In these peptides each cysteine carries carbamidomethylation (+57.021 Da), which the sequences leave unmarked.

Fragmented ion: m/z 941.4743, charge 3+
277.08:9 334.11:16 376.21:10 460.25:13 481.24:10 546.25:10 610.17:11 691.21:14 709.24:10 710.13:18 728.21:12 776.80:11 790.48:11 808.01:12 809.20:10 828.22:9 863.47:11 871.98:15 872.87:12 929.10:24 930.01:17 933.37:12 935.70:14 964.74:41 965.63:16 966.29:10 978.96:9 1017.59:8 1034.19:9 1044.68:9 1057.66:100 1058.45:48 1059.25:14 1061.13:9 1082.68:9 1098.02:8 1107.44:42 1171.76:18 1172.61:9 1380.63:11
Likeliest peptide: FGEM[Oxidation]EVWALEAYGAAHTLQEILTVK
Posterior probability: 0.99
Modifications: oxidation on M4 | Formula: C129H196N30O39S | Precursor mass error: +0.5 ppm | Cleavages seen: 11 of 24 | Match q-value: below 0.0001 | Order not shown by the fragments: F1-E3, L9-E10, A11-Y12, G13-H16, T17-Q19, E20-I21, L22-K25
Annotation:
- 334.11: b(3)
- 460.25: y(4)
- 481.24: b(4)
- 610.17: b(5)
- 691.21: b(6)-18 or y(13)^2
- 709.24: b(6)
- 776.80: b(14)-18^2
- 808.01: y(15)^2
- 863.47: y(16)-18^2
- 929.10: y(17)^2
- 935.70: prec-18^3
- 964.74: y(18)^2
- 966.29: b(8)
- 1044.68: y(9)
- 1057.66: y(19)^2
- 1061.13: b(19)^2
- 1098.02: y(20)-18^2
- 1107.44: y(20)^2
- 1171.76: y(21)^2
- 1380.63: y(13)

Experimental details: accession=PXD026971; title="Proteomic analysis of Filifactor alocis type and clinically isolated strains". The biological source of the sample is Filifactor alocis. Sample conditions: material: cells; medium: fastidious anaerobe agar; time: 3 days; extract: tryptic digest (PreOmics iST). Proteins were digested with trypsin. Acquisition: HCD on Orbitrap Fusion. Fragment tolerance: 0.5 m/z.